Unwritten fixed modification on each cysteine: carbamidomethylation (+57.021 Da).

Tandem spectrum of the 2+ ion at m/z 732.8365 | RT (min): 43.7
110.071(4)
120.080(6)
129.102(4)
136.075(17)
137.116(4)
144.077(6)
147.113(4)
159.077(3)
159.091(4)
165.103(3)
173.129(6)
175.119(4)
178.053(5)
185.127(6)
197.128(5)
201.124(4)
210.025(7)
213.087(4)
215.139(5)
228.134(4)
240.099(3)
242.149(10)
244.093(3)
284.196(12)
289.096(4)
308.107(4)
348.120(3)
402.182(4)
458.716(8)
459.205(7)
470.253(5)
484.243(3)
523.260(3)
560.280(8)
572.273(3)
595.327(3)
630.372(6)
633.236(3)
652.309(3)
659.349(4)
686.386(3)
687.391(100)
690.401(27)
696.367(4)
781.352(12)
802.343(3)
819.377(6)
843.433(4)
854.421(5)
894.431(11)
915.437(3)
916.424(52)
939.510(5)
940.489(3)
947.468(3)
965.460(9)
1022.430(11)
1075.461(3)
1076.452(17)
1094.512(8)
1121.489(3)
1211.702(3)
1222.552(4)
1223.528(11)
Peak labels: y1 = 185.127, y2 = 284.196, y6 = 819.377, y7 = 916.424, y7(2+) = 458.716, y8 = 1076.452, y9 = 1223.528, b3 = 242.149, y6-17 = 802.343, internal PPCYD = 633.236, immonium F = 120.080, immonium Y = 136.075
Assignment: GAIFCPPCYDVR(+10.01)
Confidence: high, 99%
Molecular formula: C58[13C]6H95N13[15N]4O18S2 | Calculated monoisotopic mass: 1463.6565 Da | Precursor error: +1.3 ppm | Share of listed intensity explained: 30% | Backbone bonds with an ion: 6 of 11 | Protein match: PDZ and LIM domain protein 7 (PDLIM7, Q9NR12) | Observed mass: 1463.658 Da

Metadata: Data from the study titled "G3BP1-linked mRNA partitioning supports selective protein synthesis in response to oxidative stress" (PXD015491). Sample origin: Homo sapiens. Sample details: strain: PC-3; material: cells; extract: streptavidin pull-down of APEX-biotinylated proteins; silac mix: light empty-vector APEX control and heavy APEX-G3BP1. Cleaved with trypsin. The measurements used Orbitrap Fusion Lumos as the mass spectrometer and HCD for fragmentation.